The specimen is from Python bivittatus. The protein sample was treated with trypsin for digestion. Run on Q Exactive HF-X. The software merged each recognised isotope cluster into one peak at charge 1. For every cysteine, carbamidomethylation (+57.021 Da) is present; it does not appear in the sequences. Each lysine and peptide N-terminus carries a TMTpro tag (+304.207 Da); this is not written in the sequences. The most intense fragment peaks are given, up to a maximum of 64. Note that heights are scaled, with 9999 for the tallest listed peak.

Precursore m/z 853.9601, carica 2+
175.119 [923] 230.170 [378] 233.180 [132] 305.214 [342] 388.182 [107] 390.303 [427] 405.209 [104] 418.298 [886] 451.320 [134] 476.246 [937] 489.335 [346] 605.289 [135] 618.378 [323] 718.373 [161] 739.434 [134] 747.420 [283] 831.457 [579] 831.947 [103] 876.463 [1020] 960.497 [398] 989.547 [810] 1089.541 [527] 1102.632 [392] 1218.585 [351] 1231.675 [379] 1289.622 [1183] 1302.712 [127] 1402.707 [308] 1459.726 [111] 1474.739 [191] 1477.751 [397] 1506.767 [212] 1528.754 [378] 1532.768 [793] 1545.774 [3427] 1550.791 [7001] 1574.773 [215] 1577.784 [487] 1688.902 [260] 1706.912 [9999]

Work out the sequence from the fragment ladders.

The precursor at m/z 853.9601, charge 2+, has a neutral mass of 1705.906 Da.

From a start of water plus a proton (19.018), the y ions read from the C-terminal end:
y1 175.119: +156.101 = R
y3 405.209: +230.090 = a gap consistent with E + T, or M + V
y4 476.246: +71.037 = A
y5 605.289: +129.043 = E
y6 718.373: +113.084 = L/I
y7 831.457: +113.084 = L/I
y8 960.497: +129.040 = E
y9 1089.541: +129.044 = a mass that would fit E
y10 1218.585: +129.044 = E
y11 1289.622: +71.037 = A
Delta (MH+ - last y): 417.29 = L/I with the terminal +304.21

b series (read from the N-terminus; start 1.007, a proton):
b1 418.298: +417.291 = L/I with the terminal +304.21
b2 489.335: +71.037 = A
b3 618.378: +129.043 = E
b4 747.420: +129.042 = a mass that would fit E
b5 876.463: +129.043 = E
b6 989.547: +113.084 = L/I
b7 1102.632: +113.085 = L/I
b8 1231.675: +129.043 = E
b9 1302.712: +71.037 = A
Gap between the last b ion and the whole peptide (MH+, less water): 386.19 = an unresolved gap

So far the sequence reads LAE[129.042 Da]ELLEA[230.090 Da]R, with masses in place of the unread parts. L stands for leucine or isoleucine, which have the same mass.

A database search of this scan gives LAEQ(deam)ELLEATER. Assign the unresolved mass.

Q(deam) weighs 129.043, for the gap of 129.042.
TE weighs 230.090, for the gap of 230.090.
The peptide's calculated mass is 1705.906 Da.

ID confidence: 0.99
Assignments:
  175.119 y1
  305.214 intact tag
  388.182 y3-NH3
  390.303 a1
  405.209 y3
  418.298 b1
  476.246 y4
  489.335 b2
  605.289 y5
  618.378 b3
  718.373 y6
  747.420 b4
  831.457 y7
  876.463 b5
  960.497 y8
  989.547 b6
  1089.541 y9
  1102.632 b7
  1218.585 y10
  1231.675 b8
  1289.622 y11
  1302.712 b9
  1706.912 parent